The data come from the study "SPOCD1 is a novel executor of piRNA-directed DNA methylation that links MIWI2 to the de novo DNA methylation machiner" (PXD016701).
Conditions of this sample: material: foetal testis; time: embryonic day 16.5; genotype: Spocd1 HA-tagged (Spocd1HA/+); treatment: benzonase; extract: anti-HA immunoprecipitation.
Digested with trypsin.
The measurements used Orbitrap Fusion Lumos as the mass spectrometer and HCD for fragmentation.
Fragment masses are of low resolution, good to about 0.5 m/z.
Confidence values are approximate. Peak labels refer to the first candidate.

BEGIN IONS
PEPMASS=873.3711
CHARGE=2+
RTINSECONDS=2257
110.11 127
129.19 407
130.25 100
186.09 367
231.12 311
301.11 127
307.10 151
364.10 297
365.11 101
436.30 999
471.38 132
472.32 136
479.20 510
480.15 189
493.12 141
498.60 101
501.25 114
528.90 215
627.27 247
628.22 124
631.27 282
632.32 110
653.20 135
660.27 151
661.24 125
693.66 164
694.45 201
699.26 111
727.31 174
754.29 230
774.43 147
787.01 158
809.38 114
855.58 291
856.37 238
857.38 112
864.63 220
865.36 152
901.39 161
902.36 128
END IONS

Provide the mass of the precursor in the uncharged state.
With 1.00728 as the proton mass, (m/z − 1.00728) × 2 = 1744.728 Da.

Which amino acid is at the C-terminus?
K, lysine.

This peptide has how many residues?
15 residues long.

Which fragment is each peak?
110.11 immonium H, 129.19 y1-H2O, 307.10 y2, 364.10 y3, 365.11 y3 isotope, 479.20 b5-H2O, 493.12 y4, 627.27 b11^2, 653.20 y5, 660.27 b6, 693.66 y11^2, 699.26 b7-H2O, 754.29 y6, 864.63 prec-H2O^2, 901.39 y7

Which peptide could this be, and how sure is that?
SSGKHYGQFTC(+57.02)EGC(+57.02)K (very strong, 99%)

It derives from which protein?
COUP transcription factor 2 (Nr2f2, P43135), residues 86 to 100 (other genes whose proteins hold it: 1).